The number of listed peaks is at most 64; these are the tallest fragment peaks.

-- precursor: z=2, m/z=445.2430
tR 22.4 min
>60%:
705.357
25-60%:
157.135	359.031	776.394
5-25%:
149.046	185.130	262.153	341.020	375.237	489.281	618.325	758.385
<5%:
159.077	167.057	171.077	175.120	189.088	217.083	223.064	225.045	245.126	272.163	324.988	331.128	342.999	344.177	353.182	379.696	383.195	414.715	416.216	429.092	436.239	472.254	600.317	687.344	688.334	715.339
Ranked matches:
1. LASQ[Deamidated]NISR | confident
Monoisotopic mass: 888.4665 Da; Share of listed intensity explained: 76%; Protein match: Protein phosphatase 1 regulatory subunit 21 (PPP1R21, Q6ZMI0); Position in protein: 719-726; Species: Homo sapiens
Marked peaks: a2 157.135, AS internal 159.077, y1 175.120, b2 185.130, SQ[Deamidated]-28 internal 189.088, SQ[Deamidated] internal 217.083, y2-17 245.126, y2 262.153, b3 272.163, SQ[Deamidated]N internal 331.128, y6-18^2+ 344.177, y6^2+ 353.182, y3 375.237, y7-18^2+ 379.696, b4-18 383.195, prec-18^2+ 436.239, y4-17 472.254, y4 489.281, y5-18 600.317, y5 618.325, y6-18 687.344, y6-17 688.334, y6 705.357, y7-18 758.385, y7 776.394

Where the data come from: The sample comes from Homo sapiens. Digestion enzyme: trypsin. Peptides were fragmented with HCD.